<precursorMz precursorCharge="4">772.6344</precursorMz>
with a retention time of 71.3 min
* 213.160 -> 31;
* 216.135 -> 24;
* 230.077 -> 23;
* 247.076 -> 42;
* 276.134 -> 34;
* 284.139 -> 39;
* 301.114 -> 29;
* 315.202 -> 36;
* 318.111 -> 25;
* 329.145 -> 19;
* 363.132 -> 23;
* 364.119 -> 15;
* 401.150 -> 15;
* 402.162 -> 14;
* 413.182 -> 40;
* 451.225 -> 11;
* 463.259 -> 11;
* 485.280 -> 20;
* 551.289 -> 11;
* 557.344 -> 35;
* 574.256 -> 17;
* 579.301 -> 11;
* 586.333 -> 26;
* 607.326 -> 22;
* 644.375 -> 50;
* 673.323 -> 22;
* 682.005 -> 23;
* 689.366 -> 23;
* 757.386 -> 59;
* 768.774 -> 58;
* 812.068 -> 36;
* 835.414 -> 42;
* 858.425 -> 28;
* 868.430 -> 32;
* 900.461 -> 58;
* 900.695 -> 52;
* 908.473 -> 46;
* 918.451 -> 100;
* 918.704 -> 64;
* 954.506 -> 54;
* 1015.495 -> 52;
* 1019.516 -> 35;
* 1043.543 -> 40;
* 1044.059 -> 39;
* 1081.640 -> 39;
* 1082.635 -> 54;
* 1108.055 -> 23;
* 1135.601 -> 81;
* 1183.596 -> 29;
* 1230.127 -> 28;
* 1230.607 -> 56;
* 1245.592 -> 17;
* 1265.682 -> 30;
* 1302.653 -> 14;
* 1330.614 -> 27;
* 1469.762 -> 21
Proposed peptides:
* MDATANDVPSPYEVKGFPTIYFSPANKK, probability 0.90
Modified residues: none
Mass error: +0.8 ppm
Explained intensity: 28%
Backbone bonds with an ion: 9 of 27
Residues the ladder does not order: M1-D2, T4-V8, P9-S10, P11-K15, G16-F17, P18-I20, Y21-F22, P24-K28
Fragment annotation: 557.344 (y5), 644.375 (y6 +S), 954.506 (y8 +YF), 1265.682 (y11 +PTI), 1469.762 (y13 +GF), 1043.543 (y18++), 1135.601 (y20++ +PS), 757.386 (y20+++), 247.076 (b2 +MD), 318.111 (b3 +A), 401.150 (b4-H2O), 301.114 (internal AND), 329.145 (internal NDV), 402.162 (internal TAND), 673.323 (internal PSPYEV)

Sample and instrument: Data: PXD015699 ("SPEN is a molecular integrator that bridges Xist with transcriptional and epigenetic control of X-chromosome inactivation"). The sample was sourced from Mus musculus. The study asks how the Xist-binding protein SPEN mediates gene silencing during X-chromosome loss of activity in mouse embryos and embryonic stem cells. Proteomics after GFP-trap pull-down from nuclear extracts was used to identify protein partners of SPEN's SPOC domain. Sample conditions: material: nuclear extract; extract: GFP-trap immunoprecipitate. Proteolysis: trypsin. The instrument was Q Exactive HF-X, and the fragmentation method was HCD.